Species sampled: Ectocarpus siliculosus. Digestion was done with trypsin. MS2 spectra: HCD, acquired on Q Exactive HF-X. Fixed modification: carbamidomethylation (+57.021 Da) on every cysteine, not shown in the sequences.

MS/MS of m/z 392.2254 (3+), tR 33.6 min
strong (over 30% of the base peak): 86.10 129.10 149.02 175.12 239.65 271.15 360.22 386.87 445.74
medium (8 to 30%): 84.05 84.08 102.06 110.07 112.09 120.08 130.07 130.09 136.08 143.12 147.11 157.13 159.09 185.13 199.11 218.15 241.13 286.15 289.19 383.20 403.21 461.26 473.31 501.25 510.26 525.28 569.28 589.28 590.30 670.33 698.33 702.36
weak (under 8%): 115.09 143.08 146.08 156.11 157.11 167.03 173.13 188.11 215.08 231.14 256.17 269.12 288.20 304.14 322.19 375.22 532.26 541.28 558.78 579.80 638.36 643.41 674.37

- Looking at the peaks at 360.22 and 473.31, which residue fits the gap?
  The peaks are 113.09 apart, matching leucine or isoleucine (L/I) with residue mass 113.08.

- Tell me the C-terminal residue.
  Lysine, written K.

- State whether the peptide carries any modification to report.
  Yes, it carries oxidation on M2.

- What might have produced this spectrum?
  RM(+15.99)VEGILAAAK
Confidence: 99%
Runners-up: none found

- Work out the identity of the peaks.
  84.05 imm E-H2O, 84.08 imm K-NH3, 86.10 imm L/I, 102.06 imm E, 112.09 imm R-NH3, 129.10 y1-H2O, 130.09 y1-NH3, 147.11 y1, 218.15 y2, 289.19 y3, 360.22 y4, 375.22 a3, 403.21 b3, 473.31 y5, 525.28 b5-CH4SO, 532.26 b4, 589.28 b5, 638.36 b6-CH4SO, 643.41 y7, 674.37 a6, 702.36 b6

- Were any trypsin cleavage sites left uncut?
  1 (after R1).